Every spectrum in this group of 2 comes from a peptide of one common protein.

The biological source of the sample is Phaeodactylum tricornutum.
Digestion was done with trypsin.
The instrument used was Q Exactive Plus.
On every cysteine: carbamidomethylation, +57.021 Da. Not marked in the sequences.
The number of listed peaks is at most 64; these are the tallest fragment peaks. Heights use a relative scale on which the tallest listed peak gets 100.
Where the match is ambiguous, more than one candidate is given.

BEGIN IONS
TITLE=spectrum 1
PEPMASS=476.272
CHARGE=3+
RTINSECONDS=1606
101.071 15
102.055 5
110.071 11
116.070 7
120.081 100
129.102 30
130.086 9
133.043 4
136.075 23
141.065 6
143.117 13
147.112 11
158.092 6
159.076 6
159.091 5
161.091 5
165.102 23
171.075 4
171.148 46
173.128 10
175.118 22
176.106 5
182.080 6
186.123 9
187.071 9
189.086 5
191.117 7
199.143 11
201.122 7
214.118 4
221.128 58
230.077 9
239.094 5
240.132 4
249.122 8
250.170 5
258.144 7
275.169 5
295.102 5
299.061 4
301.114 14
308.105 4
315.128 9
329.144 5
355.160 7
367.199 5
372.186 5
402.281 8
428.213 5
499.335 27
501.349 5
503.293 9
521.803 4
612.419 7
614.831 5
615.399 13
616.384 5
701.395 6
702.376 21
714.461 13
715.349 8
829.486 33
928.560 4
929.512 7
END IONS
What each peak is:
147.112 → y1
402.281 → y3
501.349 → y4
714.461 → y6
829.486 → y7
928.560 → y8
521.803 → y9++
614.831 → y11++
199.143 → b2
129.102 → y1-H2O
130.086 → y1-NH3
367.199 → b4-H2O
171.148 → a2
301.114 → internal-ADN
329.144 → internal-DNV
428.213 → internal-NVDV
Sequence: VVADNVDVNVVRK (confident)

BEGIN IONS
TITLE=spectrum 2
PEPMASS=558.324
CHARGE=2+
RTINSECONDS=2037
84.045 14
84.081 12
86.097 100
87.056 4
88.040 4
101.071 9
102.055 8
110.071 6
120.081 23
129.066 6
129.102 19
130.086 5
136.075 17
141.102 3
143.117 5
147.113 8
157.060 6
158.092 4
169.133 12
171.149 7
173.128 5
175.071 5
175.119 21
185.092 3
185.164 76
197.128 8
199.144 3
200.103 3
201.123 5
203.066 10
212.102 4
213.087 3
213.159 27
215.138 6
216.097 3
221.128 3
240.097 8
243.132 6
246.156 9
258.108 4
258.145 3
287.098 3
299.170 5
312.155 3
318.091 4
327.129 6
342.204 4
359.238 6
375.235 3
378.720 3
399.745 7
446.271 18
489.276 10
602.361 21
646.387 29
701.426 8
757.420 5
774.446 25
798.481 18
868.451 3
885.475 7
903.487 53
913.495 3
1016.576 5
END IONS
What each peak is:
175.119 → y1
246.156 → y2
359.238 → y3
446.271 → y4
646.387 → y6
774.446 → y7
903.487 → y8
1016.576 → y9
213.159 → b2
342.204 → b3
158.092 → y1-NH3
378.720 → y7-H2O++
885.475 → y8-H2O
185.164 → a2
173.128 → internal-SL-CO
201.123 → internal-SL
215.138 → internal-IE-CO
216.097 → internal-QS
240.097 → internal-EQ-H2O
243.132 → internal-IE
258.108 → internal-EQ
84.045 → imm E-H2O
86.097 → imm L/I
101.071 → imm Q
102.055 → imm E
Sequence: VIEQSLSIAR (confident)
Another precursor seems to contribute: SDDPVINSIR [z=2] - b2 203.066, b3 318.091, y3 375.235, y4 489.276, y5 602.361, y6 701.426, y7 798.481

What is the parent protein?
Clp R domain-containing protein (PHATRDRAFT_51134, B7G704).

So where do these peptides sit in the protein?
VIEQSLSIAR (13-22), VVADNVDVNVVRK (53-65).

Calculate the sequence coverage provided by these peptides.
3% (23 of 887 residues).